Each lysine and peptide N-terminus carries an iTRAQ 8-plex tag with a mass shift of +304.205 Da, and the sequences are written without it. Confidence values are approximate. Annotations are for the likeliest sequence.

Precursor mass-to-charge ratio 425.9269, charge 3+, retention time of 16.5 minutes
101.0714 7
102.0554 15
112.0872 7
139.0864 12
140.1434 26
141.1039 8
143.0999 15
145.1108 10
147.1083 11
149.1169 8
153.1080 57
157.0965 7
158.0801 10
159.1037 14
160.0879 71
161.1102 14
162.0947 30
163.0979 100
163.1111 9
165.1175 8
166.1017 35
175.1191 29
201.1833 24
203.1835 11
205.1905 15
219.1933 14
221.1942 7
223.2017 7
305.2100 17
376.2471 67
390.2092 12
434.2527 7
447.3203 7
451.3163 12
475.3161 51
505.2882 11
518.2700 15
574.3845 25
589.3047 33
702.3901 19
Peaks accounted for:
- y1, 175.1191
- y3, 390.2092
- y4, 518.2700
- y5, 589.3047
- y6, 702.3901
- b1, 376.2471
- b2, 475.3161
- b3, 574.3845
- a2, 447.3203
- imm. Q, 101.0714
- imm. R-NH3, 112.0872
- intact tag, 305.2100
Proposed sequence: AVVLAQSQR (99%)
PTMs: only the fixed ones
Molecular formula: C48[13C]7H98N17[15N]O16
Precursor mass error: -1.9 ppm
Intensity explained: 34%
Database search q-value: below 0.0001
Order not fixed by the main ion series: S7-Q8

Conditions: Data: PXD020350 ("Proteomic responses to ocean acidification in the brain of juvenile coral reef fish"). The sample was prepared from Acanthochromis polyacanthus. The sample: material: whole brain; time: juvenile, 5 weeks old; extract: protein, tryptic peptides, SCX fractionated; mixed channels: control and elevated CO2 (short-term, long-term, inter-generational) for sensitive and tolerant parental phenotypes. The protein sample was treated with trypsin for digestion. Instrument | Q Exactive HF.